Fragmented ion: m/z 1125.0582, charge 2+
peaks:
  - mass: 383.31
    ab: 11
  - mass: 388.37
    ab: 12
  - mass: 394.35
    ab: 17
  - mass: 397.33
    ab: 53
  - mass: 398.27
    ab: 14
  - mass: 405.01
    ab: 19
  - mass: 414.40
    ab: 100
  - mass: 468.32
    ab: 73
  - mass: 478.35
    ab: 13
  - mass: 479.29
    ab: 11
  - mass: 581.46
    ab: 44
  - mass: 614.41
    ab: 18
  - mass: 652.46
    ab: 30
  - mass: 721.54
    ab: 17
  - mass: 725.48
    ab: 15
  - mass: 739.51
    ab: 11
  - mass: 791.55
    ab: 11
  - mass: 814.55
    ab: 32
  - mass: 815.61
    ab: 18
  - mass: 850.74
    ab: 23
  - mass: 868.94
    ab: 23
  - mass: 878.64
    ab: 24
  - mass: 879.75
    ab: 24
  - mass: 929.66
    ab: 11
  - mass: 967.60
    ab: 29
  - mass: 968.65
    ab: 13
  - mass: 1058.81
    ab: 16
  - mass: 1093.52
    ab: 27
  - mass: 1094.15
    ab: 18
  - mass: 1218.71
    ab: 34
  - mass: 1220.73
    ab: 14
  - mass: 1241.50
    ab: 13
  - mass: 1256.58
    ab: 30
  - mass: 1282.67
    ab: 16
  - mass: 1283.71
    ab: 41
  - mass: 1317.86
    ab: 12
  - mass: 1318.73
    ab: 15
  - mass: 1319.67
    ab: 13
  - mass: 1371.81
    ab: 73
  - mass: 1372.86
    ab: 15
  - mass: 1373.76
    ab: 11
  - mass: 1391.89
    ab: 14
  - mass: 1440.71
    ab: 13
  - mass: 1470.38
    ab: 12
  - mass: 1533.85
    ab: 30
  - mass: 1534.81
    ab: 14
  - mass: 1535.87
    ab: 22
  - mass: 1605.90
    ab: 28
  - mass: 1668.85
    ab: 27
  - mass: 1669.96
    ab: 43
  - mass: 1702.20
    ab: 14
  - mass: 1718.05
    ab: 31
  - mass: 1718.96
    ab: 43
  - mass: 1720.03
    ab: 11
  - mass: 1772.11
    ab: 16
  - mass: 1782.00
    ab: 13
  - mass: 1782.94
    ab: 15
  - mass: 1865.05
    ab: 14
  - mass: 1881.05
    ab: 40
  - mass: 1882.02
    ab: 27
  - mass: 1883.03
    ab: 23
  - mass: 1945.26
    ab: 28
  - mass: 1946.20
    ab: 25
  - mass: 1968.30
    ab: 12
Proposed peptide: (itraq8)-YIASEVC(cam)EDSITVGM(ox)VR 99%
Modified residues: an iTRAQ 8-plex tag on the N-terminus, carbamidomethylation on C7 and oxidation on M15
Error: -0.2 ppm
Share of listed intensity explained: 31%
Protein: DNA (cytosine-5)-methyltransferase 3A (Dnmt3a, Q1LZ53)
Measured neutral mass: 2248.102 Da
Order not shown by the fragments: E5-V6, C7-E8, I11-V13, G14-R17
Fragment assignments:
  1371.81 b9
  468.32 b1
  581.46 b2
  1256.58 b8
  652.46 b3
  967.60 b6
  1668.85 y15
  878.64 y8
  721.54 b4-H2O
  1282.67 y11
  1372.86 b9 isotope
  1782.94 y16 isotope
  1440.71 b10-H2O
  968.65 b6 isotope
  1782.00 y16
  478.35 y4
  791.55 y7
  739.51 b4

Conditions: The sample material stems from Rattus rattus. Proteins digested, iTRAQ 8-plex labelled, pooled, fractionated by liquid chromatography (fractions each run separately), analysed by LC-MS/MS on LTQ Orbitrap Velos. Conditions of this sample: material: INS-1E insulinoma cells; strain: INS-1E. The peptides result from digestion with trypsin. Acquisition: CID on LTQ Orbitrap Velos. Expect fragment mass errors of up to 0.5 m/z.